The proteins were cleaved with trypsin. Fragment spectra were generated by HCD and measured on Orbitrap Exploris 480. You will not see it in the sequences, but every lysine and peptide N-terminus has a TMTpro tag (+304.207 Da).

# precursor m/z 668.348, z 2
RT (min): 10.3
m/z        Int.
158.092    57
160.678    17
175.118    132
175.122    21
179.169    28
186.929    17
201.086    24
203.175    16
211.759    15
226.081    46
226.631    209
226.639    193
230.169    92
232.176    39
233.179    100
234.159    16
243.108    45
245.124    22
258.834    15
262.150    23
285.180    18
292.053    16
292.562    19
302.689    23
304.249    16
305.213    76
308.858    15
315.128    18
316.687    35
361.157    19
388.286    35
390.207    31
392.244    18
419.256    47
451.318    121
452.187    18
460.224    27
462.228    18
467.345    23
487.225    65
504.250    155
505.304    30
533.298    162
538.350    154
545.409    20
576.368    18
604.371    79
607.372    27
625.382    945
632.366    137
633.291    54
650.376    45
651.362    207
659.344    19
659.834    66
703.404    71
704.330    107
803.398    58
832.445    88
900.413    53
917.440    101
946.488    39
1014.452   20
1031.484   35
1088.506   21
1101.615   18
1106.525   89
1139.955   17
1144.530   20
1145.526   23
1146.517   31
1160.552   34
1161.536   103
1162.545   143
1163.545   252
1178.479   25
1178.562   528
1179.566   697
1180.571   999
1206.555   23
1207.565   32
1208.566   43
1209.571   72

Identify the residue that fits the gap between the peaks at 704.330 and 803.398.
The step is 99.068; valine (V) has residue mass 99.068 and matches it.

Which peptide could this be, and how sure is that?
1) NNVAENQSR	99%

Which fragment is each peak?
175.118  y1+
262.150  y2+
390.207  y3+
504.250  y4+
633.291  y5+
704.330  y6+
803.398  y7+
917.440  y8+
419.256  b1+
533.298  b2+
632.366  b3+
703.404  b4+
832.445  b5+
946.488  b6+
158.092  y1-NH3+
245.124  y2-NH3+
487.225  y4-NH3+
900.413  y8-NH3+
505.304  a2+
604.371  a3+
659.344  precursor-H2O++
659.834  precursor-NH3++
315.128  int. AEN
305.213  whole tag